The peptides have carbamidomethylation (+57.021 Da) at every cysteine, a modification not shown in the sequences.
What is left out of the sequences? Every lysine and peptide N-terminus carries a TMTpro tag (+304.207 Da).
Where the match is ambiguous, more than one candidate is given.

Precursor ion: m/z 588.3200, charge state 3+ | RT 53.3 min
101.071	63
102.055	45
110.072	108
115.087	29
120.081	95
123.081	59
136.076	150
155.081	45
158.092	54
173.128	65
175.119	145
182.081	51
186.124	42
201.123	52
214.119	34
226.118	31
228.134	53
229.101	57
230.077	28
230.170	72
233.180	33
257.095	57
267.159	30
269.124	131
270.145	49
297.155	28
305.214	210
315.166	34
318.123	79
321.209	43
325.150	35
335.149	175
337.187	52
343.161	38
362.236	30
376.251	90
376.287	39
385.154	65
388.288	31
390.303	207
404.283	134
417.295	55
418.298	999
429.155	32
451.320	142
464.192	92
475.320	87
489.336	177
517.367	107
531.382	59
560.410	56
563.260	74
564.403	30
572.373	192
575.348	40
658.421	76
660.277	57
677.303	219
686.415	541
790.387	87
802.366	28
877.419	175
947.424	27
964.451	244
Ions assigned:
mz,ion
175.119,y1
335.149,y2
464.192,y3
563.260,y4
677.303,y5
790.387,y6
877.419,y7
964.451,y8
418.298,b1
572.373,b3
686.415,b4
158.092,y1-17
318.123,y2-17
660.277,y5-17
947.424,y8-17
390.303,a1
658.421,a4
155.081,PG internal
173.128,IS-28 internal
186.124,NV-28 internal
201.123,IS internal
214.119,NV internal
228.134,NI internal
269.124,PGN internal
297.155,NIS-18 internal
315.166,NIS internal
325.150,NVE-18 internal
343.161,NVE internal
102.055,Imm-E
305.214,intact tag
Top candidate: LPGNISSLNVECR (99%)
Modifications: only the fixed ones
Chemical formula: C68[13C]7H128N20[15N]2O24S
Error: +0.8 ppm
Bond coverage: 11 of 12
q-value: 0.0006
Protein: Poly(ADP-ribose) glycohydrolase (PARG, Q86W56)
Protein's organism: Homo sapiens
Measured neutral mass: 1761.938 Da
Order not fixed by the main ion series: P2-G3

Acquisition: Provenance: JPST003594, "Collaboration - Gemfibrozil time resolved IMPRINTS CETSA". The sample originates from Homo sapiens. PC3 cells treated with gemfibrozil or DMSO, heat-challenged at several temperatures, soluble proteins digested, TMT16 labelled and pooled per temperature, fractionated offline, analysed on a Q Exactive. Sample details: strain: PC3; fraction: 12. Proteins were digested with trypsin. The instrument was Q Exactive, and the fragmentation method was HCD.